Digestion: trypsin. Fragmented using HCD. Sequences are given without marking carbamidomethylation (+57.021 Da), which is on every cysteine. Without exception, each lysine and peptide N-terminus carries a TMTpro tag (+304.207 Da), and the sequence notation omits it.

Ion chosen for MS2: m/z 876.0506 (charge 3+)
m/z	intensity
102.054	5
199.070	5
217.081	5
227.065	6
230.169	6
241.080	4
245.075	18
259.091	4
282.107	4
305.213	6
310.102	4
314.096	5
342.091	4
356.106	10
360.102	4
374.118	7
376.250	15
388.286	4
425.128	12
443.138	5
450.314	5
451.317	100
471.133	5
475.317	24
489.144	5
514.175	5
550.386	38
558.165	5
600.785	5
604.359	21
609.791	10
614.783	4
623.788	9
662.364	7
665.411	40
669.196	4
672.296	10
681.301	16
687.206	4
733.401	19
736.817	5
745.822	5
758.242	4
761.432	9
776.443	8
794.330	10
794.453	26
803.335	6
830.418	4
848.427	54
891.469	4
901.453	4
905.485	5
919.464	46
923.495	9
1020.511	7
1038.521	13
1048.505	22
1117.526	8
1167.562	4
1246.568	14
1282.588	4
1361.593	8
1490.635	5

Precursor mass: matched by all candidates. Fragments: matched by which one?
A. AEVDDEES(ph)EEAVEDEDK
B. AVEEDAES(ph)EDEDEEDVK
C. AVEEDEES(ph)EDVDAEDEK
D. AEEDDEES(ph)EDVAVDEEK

The answer is B, AVEEDAES(ph)EDEDEEDVK.

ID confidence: 99%
Peak identities:
- immonium E, 102.054
- int ED-CO, 217.081
- int ED-H2O, 227.065
- int EE-H2O, 241.080
- int ED, 245.075
- int EE, 259.091
- tag ion, 305.213
- int DED-H2O, 342.091
- int EED-H2O, 356.106
- int DED, 360.102
- int EED, 374.118
- b1, 376.250
- y1, 451.317
- b2, 475.317
- int EDED, 489.144
- y2, 550.386
- b3, 604.359
- y3, 665.411
- b4, 733.401
- y4-H2O, 776.443
- y4, 794.453
- b5-H2O, 830.418
- b5, 848.427
- a6, 891.469
- b6-H2O, 901.453
- y5-H2O, 905.485
- b6, 919.464
- y5, 923.495
- y6-H2O, 1020.511
- y6, 1038.521
- b7, 1048.505
- b8-H3PO4, 1117.526
- y7, 1167.562
- b9-H3PO4, 1246.568
- y8, 1282.588
- b10-H3PO4, 1361.593
- b11-H3PO4, 1490.635